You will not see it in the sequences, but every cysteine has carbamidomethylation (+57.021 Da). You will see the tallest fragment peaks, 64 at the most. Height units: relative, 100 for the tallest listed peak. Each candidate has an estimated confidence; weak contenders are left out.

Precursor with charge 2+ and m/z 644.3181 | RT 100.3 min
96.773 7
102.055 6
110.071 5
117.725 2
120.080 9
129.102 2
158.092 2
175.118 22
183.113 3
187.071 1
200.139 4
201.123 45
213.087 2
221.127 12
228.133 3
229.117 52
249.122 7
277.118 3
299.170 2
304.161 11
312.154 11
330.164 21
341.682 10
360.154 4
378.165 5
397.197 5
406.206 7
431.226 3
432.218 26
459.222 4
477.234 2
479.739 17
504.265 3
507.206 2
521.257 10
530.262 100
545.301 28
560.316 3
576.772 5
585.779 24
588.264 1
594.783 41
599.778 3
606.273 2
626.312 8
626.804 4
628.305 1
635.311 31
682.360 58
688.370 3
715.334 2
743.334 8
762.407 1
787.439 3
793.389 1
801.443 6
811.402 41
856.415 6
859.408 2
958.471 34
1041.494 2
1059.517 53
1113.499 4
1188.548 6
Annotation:
| m/z | ion |
|---|---|
| 175.118 | y1 |
| 304.161 | y2 |
| 432.218 | y3 |
| 545.301 | y4 |
| 682.360 | y5 |
| 341.682 | y5²⁺ |
| 811.402 | y6 |
| 406.206 | y6²⁺ |
| 958.471 | y7 |
| 479.739 | y7²⁺ |
| 1059.517 | y8 |
| 530.262 | y8²⁺ |
| 1188.548 | y9 |
| 594.783 | y9²⁺ |
| 229.117 | b2 |
| 330.164 | b3 |
| 477.234 | b4 |
| 606.273 | b5 |
| 743.334 | b6 |
| 856.415 | b7 |
| 158.092 | y1-NH3 |
| 793.389 | y6-H2O |
| 397.197 | y6-H2O²⁺ |
| 521.257 | y8-H2O²⁺ |
| 585.779 | y9-H2O²⁺ |
| 312.154 | b3-H2O |
| 459.222 | b4-H2O |
| 588.264 | b5-H2O |
| 201.123 | a2 |
| 715.334 | a6 |
| 635.311 | p-H2O²⁺ |
| 221.127 | int(TF-CO) |
| 249.122 | int(TF) |
| 277.118 | int(FE) |
| 360.154 | int(ETF-H2O) |
| 378.165 | int(ETF) |
| 507.206 | int(ETFE) |
| 102.055 | imm E |
| 110.071 | imm H |
| 120.080 | imm F |
Best candidate: VETFEHLQER 0.99
Bond coverage: 9 of 9 | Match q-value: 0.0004 | Precursor neutral mass: 1286.622 Da | Order taken from the database: none

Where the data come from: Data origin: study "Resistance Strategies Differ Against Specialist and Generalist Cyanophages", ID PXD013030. Experimental condition: organism: Synechococcus; treatment: cyanophage infection. Protein digestion was performed with trypsin. Note that the data were acquired on Q Exactive with HCD fragmentation.